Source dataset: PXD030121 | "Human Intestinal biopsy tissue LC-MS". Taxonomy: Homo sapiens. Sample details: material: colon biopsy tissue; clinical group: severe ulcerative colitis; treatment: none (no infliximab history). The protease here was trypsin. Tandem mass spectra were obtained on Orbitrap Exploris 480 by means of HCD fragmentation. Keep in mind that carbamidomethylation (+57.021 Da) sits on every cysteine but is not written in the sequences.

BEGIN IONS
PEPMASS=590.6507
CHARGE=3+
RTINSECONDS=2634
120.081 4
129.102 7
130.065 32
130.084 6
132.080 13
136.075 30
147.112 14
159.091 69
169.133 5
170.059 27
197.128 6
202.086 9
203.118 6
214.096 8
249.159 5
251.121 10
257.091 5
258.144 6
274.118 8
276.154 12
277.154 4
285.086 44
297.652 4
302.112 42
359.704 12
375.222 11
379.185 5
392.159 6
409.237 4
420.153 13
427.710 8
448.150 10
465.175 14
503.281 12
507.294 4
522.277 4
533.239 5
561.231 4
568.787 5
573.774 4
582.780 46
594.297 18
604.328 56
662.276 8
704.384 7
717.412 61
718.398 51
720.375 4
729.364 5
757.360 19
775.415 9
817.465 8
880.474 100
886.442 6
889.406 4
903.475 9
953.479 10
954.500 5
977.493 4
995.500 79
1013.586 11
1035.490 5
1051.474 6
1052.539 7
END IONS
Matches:
  RDPPQYPVVPVHLD(-h2o)R: 35%
  none of these: 65%
Interpreted peaks:
y4: 522.28
y6: 718.40
y6^2: 359.70
y7: 817.47
y7^2: 409.24
y9: 1013.59
y9^2: 507.29
b5: 594.30
b5^2: 297.65
b6: 757.36
b6^2: 379.19
b7^2: 427.71
b8: 953.48
b9: 1052.54
a6: 729.36
Y immonium: 136.08